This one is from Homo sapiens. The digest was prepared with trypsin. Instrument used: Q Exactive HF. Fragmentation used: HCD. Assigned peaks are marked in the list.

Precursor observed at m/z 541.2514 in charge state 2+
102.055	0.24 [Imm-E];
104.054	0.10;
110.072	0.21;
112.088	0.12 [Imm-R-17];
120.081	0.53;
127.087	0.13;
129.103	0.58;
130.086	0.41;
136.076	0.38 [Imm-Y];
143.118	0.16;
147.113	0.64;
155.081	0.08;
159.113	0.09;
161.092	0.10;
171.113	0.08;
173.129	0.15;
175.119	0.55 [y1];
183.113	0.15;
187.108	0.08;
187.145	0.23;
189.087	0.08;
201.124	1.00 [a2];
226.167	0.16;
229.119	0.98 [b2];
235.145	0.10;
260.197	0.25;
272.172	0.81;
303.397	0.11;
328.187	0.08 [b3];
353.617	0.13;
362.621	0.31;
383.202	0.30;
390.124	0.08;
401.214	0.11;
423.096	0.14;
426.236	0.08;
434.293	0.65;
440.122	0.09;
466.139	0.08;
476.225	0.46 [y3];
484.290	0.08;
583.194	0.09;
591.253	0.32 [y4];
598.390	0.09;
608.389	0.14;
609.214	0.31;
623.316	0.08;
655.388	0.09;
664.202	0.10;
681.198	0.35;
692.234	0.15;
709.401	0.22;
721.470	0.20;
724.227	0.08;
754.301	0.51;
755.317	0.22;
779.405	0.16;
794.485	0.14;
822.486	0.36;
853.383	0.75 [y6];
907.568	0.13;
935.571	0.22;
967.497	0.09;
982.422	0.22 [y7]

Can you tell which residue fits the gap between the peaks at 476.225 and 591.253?
Gap 115.028: aspartate (D), residue mass 115.027.

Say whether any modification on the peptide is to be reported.
No reportable modification.

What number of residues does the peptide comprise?
The peptide is 8 residues long.

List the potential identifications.
VEVYDWDR - 0.95
Further peaks fit a co-eluting peptide: VDIRPQLLK, 2+, precursor 541.34. Ions: y1 147.113, y2 260.197, b4 484.290, y5 598.390, b6 709.401, b7 822.486, b8 935.571